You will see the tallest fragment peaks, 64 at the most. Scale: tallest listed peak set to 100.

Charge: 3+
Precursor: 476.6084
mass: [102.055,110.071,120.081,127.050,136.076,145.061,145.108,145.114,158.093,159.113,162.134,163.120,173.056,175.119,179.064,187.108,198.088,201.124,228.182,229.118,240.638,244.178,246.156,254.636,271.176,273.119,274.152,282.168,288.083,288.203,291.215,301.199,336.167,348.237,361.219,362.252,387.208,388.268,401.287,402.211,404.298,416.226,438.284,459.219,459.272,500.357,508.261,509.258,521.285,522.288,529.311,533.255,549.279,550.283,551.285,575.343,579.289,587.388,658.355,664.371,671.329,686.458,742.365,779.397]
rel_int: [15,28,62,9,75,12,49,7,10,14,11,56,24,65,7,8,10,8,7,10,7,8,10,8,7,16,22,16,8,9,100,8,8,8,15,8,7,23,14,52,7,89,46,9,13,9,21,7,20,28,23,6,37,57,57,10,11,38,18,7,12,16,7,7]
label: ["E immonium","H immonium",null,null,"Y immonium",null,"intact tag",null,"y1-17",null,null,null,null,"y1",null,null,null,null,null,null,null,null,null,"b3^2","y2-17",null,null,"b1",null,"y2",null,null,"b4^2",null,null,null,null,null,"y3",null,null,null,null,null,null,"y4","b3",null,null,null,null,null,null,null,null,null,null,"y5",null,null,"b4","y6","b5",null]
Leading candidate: [iTRAQ4plex]-HPEYAVSVLLR
Estimated confidence: near certain
Modifications: an iTRAQ 4-plex tag on the N-terminus
Formula: C63[13C]3H106N17[15N]O17
Precursor mass error: -1.4 ppm
Intensity explained: 29%
From protein: Albumin (ALB, P02769)
Organism: Bos taurus
Measured neutral mass: 1426.803 Da
Residues whose order the peaks leave open: P2-E3

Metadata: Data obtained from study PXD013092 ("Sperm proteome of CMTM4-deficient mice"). Source species: Mus musculus. Conditions of this sample: material: sperm; itraq mix: Cmtm4 knockout and wild type. Protein cleavage by trypsin. Source instrument: Q Exactive.